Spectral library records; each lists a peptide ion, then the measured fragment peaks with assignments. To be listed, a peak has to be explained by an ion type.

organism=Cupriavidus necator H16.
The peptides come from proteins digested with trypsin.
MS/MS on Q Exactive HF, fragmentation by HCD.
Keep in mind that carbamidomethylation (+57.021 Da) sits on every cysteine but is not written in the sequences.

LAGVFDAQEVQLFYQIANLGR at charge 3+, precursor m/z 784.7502
	175.119;11 = y1
	185.128;13 = b2
	214.155;7 = a3
	228.134;14 = internal-VQ
	232.140;18 = y2
	233.164;5 = internal-LF-CO
	242.150;22 = b3
	261.160;6 = internal-LF
	283.144;11 = internal-FY-CO
	292.129;33 = internal-YQ
	311.139;6 = internal-FY
	313.223;19 = a4
	339.166;4 = internal-QEV-H2O
	341.218;13 = b4
	345.225;13 = y3
	357.177;9 = internal-QEV
	389.218;4 = internal-QLF
	405.214;7 = internal-YQI
	439.198;8 = internal-FYQ
	442.240;4 = y4-NH3
	444.171;5 = internal-DAQE
	459.268;36 = y4
	462.198;4 = internal-FDAQ
	476.250;4 = internal-YQIA
	488.287;6 = b5
	513.278;4 = y5-NH3
	530.305;91 = y5
	585.304;4 = b6-H2O
	603.314;7 = b6
	643.389;77 = y6
	674.350;6 = b7
	771.447;77 = y7
	802.409;14 = b8
	913.440;7 = b9-H2O
	914.432;6 = b9-NH3
	917.482;5 = y8-NH3
	931.452;47 = b9
	934.511;100 = y8
	1012.509;4 = b10-H2O
	1030.523;23 = b10
	1047.530;4 = y18-NH3++
	1064.549;6 = y9-NH3
	1081.579;69 = y9
	1141.559;6 = b11-NH3
	1158.579;35 = b11
	1194.664;31 = y10
	1271.663;20 = b12
	1305.687;6 = y11-NH3
	1322.723;18 = y11
	1418.727;4 = b13
	1421.793;5 = y12
Estimated confidence: firm, 99%

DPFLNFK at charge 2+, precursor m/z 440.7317
	70.066;49 = imm P
	84.081;16 = imm K-NH3
	86.097;100 = imm L/I
	87.056;2 = imm N
	88.040;8 = a1
	120.081;62 = imm F
	129.102;20 = y1-H2O
	130.086;11 = y1-NH3
	147.113;18 = y1
	185.092;40 = a2
	195.076;2 = b2-H2O
	213.087;38 = b2
	261.160;3 = y4++
	294.181;15 = y2
	360.155;4 = b3
	375.203;7 = internal-FLN
	383.218;29 = y6++
	391.198;5 = y3-NH3
	408.224;17 = y3
	504.283;2 = y4-NH3
	521.309;27 = y4
	668.377;17 = y5
Estimated confidence: firm, 99%

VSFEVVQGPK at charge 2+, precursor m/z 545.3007
	102.055;2 = imm E
	120.081;100 = imm F
	147.113;3 = y1
	159.113;53 = a2
	169.097;3 = b2-H2O
	187.108;44 = b2
	201.124;1 = internal-EV-CO
	207.113;30 = internal-SF-CO
	226.155;2 = y2-H2O
	228.134;2 = internal-VQ
	229.118;2 = internal-EV
	235.108;16 = internal-SF
	244.166;8 = y2
	249.124;27 = internal-FE-CO
	277.118;31 = internal-FE
	301.187;37 = y3
	316.166;15 = b3-H2O
	334.175;2 = b3
	346.140;2 = internal-SFE-H2O
	364.150;10 = internal-SFE
	376.187;7 = internal-FEV
	411.236;4 = y4-H2O
	412.218;10 = y4-NH3
	429.246;22 = y4
	435.224;4 = a4
	445.208;3 = b4-H2O
	452.251;9 = y8++
	463.219;12 = b4
	475.256;2 = internal-FEVV
	511.288;1 = y5-NH3
	528.314;43 = y5
	562.284;3 = b5
	627.383;78 = y6
	738.415;9 = y7-H2O
	756.425;70 = y7
	903.494;63 = y8
	972.514;5 = y9-H2O
	990.526;49 = y9
Estimated confidence: firm, 99%

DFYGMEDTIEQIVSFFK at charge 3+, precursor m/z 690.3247
	147.113;12 = y1
	161.074;6 = internal-GM-CO
	185.165;4 = internal-IV-CO
	187.108;4 = internal-VS
	187.144;7 = internal-TI-CO
	189.069;6 = internal-GM
	213.160;4 = internal-IV
	215.139;5 = internal-TI
	217.082;4 = internal-DT
	221.092;6 = internal-YG
	235.108;100 = a2
	240.098;12 = internal-EQ-H2O
	243.133;5 = internal-IE
	245.077;5 = internal-ED
	258.109;14 = internal-EQ
	261.091;4 = internal-ME
	263.103;36 = b2
	276.171;3 = y2-H2O
	294.181;28 = y2
	316.165;6 = internal-VSF-H2O
	318.112;4 = internal-GME
	328.114;6 = internal-EDT-H2O
	334.176;4 = internal-VSF
	346.125;4 = internal-EDT
	352.133;3 = internal-YGM
	353.182;7 = internal-IEQ-H2O
	371.194;6 = internal-IEQ
	376.117;3 = internal-MED
	425.744;7 = y7-H2O++
	426.166;8 = b3
	433.138;5 = internal-GMED
	441.250;17 = y3
	481.175;5 = internal-YGME
	483.187;14 = b4
	528.282;57 = y4
	614.229;7 = b5
	627.350;60 = y5
	740.435;34 = y6
	743.274;6 = b6
	850.482;4 = y7-H2O
	851.469;13 = y7-NH3
	868.493;28 = y7
	941.333;11 = b8-H2O
	959.346;16 = b8
	979.525;9 = y8-H2O
	997.535;52 = y8
	1054.418;5 = b9-H2O
	1072.421;3 = b9
	1110.620;10 = y9
	1211.670;6 = y10
	1326.696;7 = y11
	1455.732;5 = y12
Estimated confidence: firm, 99%

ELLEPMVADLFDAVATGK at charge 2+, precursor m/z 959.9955
	147.113;2 = y1
	201.106;12 = internal-PM-CO
	204.135;7 = y2
	215.139;36 = a2
	225.123;8 = b2-H2O
	227.103;2 = internal-EP
	227.175;3 = internal-LL
	229.101;21 = internal-PM
	229.118;2 = internal-DL
	243.134;88 = b2
	305.182;8 = y3
	328.169;13 = internal-PMV
	338.207;21 = b3-H2O
	340.133;5 = internal-EPM-H2O
	340.186;3 = internal-LEP
	356.218;26 = b3
	358.143;2 = internal-EPM
	376.219;17 = y4
	399.205;4 = internal-PMVA
	457.211;3 = internal-EPMV
	457.266;4 = a4
	467.251;3 = b4-H2O
	475.288;5 = y5
	485.261;10 = b4
	514.233;10 = internal-PMVAD
	546.326;11 = y6
	564.305;2 = b5-H2O
	627.317;5 = internal-PMVADL
	661.357;8 = y7
	713.355;2 = b6
	717.869;27 = y14++
	782.391;2 = y15++
	808.419;16 = y8
	812.422;2 = b7
	921.505;13 = y9
	1036.531;21 = y10
	1107.568;45 = y11
	1206.637;24 = y12
	1337.678;9 = y13
	1416.720;5 = y14-H2O
	1434.730;100 = y14
	1545.761;4 = y15-H2O
	1563.772;8 = y15
	1676.858;2 = y16
Estimated confidence: firm, 99%